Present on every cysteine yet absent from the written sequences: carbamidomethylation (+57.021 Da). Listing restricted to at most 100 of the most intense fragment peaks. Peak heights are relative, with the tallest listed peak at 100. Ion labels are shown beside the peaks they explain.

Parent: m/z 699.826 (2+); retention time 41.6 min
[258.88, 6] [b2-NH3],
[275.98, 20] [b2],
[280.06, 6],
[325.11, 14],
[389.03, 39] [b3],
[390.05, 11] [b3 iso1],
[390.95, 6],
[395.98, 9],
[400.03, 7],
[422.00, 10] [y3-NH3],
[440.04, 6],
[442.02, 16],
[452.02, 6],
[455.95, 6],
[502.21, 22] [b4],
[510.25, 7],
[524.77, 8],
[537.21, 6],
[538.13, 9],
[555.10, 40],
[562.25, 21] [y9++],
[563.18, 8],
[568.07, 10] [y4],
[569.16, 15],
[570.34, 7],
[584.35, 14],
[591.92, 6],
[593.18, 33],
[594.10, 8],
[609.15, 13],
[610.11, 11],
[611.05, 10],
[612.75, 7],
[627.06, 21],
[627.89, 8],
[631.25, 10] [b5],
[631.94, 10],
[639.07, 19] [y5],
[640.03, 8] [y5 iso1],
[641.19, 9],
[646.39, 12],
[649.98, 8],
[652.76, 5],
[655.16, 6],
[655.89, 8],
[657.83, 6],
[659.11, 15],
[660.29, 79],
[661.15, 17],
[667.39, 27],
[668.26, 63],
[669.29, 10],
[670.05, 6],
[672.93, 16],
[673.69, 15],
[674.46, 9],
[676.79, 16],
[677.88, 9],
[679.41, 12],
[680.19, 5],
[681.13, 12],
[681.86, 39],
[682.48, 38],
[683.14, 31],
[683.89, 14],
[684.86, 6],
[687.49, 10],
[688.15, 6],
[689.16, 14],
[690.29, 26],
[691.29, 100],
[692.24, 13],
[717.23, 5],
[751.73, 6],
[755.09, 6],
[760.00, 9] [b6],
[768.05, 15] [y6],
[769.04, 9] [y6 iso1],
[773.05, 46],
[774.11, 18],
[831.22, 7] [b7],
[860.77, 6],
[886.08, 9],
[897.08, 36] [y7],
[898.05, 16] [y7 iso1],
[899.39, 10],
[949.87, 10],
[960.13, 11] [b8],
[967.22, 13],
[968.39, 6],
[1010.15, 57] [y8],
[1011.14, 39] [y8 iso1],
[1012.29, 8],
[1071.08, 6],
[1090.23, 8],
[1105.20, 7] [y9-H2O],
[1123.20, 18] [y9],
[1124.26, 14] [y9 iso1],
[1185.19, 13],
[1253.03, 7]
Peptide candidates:
* M[+15.9949]QIIEEAEEYK, about even, 50%
* M[+15.9949]QILEEAEEYK, about even, 50%
I/L variants: identical fragment masses.

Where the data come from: Digested with trypsin. Acquired with CID fragmentation. The fragment scans are low resolution (about ±0.5 m/z).